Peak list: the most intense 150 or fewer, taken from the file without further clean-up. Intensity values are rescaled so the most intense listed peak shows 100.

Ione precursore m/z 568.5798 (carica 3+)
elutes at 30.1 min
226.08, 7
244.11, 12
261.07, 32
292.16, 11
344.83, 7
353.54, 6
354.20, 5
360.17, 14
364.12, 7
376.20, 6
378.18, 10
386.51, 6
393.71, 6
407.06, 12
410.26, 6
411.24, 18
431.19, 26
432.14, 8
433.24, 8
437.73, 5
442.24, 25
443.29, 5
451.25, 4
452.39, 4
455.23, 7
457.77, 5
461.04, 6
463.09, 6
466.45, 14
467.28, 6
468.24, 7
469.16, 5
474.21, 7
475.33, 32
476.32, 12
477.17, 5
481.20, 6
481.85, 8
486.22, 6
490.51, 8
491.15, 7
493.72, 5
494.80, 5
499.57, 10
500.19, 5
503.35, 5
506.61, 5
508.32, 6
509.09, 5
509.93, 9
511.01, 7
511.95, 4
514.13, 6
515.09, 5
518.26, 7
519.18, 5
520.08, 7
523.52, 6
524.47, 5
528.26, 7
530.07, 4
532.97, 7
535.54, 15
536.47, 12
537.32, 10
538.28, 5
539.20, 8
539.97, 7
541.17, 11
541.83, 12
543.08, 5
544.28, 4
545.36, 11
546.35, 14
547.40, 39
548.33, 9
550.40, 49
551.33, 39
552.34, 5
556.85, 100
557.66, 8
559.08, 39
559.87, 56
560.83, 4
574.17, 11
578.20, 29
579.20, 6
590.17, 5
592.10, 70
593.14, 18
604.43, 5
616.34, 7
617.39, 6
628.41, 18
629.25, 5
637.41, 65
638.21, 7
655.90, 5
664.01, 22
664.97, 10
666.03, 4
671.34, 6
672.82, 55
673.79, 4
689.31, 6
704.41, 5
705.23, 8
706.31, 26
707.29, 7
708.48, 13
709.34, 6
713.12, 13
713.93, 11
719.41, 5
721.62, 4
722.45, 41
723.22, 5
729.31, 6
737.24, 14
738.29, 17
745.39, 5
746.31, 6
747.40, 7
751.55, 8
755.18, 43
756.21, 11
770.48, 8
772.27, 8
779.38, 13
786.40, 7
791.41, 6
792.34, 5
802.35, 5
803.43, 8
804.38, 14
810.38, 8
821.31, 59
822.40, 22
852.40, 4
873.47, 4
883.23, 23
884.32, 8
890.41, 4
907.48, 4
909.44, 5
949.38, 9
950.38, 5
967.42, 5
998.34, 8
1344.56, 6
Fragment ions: y9(2+) = 556.85 | b5 = 592.10 | b10(2+) = 637.41 | y7 = 821.31 | b11(2+) = 672.82 | b6 = 755.18 | b12(2+) = 722.45 | y8(2+) = 475.33 | y2 = 261.07 | y5 = 578.20 | y6 = 706.31 | y4 = 431.19 | b7(2+) = 442.24 | b7 = 883.23 | y7 13C = 822.40 | b5 13C = 593.14 | y7(2+) = 411.24 | y12(2+) = 738.29 | y3 = 360.17 | b6-18 = 737.24 | b13(2+) = 779.38 | y2-17 = 244.11 | b5-18 = 574.17 | b6 13C = 756.21 | b6(2+) = 378.18 | b8(2+) = 499.57 | y8 = 949.38 | y4 13C = 432.14 | b7 13C = 884.32 | b8 = 998.34 | y6 13C = 707.29 | y5 13C = 579.20 | b4 = 463.09 | y8 13C = 950.38
What it could be:
1. LDM(ox)SEYQDQM(ox)AVNK (99%)
Modified residues: oxidation on M3 and oxidation on M10
Molecular formula: C69H110N18O28S2
Matched intensity: 46%
Order not shown by the fragments: L1-D2, M3-S4

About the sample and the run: Proteolysis was carried out with trypsin. Spectra were recorded on LTQ Orbitrap Velos using CID fragmentation. Fragment m/z values are accurate only to about 0.5.